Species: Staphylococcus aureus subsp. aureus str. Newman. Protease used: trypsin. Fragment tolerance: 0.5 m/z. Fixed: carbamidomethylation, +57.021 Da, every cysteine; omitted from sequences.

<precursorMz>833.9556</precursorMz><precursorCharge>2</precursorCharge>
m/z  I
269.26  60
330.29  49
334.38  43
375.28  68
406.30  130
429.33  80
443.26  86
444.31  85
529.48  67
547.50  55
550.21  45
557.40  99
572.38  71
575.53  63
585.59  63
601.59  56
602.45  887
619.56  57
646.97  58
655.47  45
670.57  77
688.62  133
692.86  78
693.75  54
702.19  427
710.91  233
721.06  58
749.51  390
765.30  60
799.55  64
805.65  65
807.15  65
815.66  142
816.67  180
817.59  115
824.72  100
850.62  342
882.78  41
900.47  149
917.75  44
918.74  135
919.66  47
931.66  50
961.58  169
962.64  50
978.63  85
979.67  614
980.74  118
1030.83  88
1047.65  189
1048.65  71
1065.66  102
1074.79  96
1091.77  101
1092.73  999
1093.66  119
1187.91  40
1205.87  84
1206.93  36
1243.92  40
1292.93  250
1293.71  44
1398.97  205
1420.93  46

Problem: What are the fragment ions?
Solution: y2+ at 269.26; y3+ at 406.30; y5+ at 602.45; y6+ at 749.51; y7+ at 850.62; y8+ at 979.67; y9+ at 1092.73; y10+ at 1205.87; y11+ at 1292.93; y11++ at 646.97; y12+ at 1420.93; y12++ at 710.91; b3+ at 375.28; b5+ at 575.53; b6+ at 688.62; b7+ at 817.59; b8+ at 918.74; b9+ at 1065.66; b12+ at 1398.97; y5-NH3+ at 585.59; y8-H2O+ at 961.58; y9-H2O+ at 1074.79; y10-H2O+ at 1187.91; y12-H2O++ at 702.19; b5-H2O+ at 557.40; b6-H2O+ at 670.57; b7-H2O+ at 799.55; b9-H2O+ at 1047.65; b11-H2O+ at 1243.92; a5+ at 547.50; b8+ M+1 at 919.66; y8+ M+1 at 980.74; y9+ M+1 at 1093.66; y10+ M+1 at 1206.93

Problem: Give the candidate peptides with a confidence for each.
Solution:
  FVQSLLETFPVHNK[Label:13C(6)15N(2)] [99%]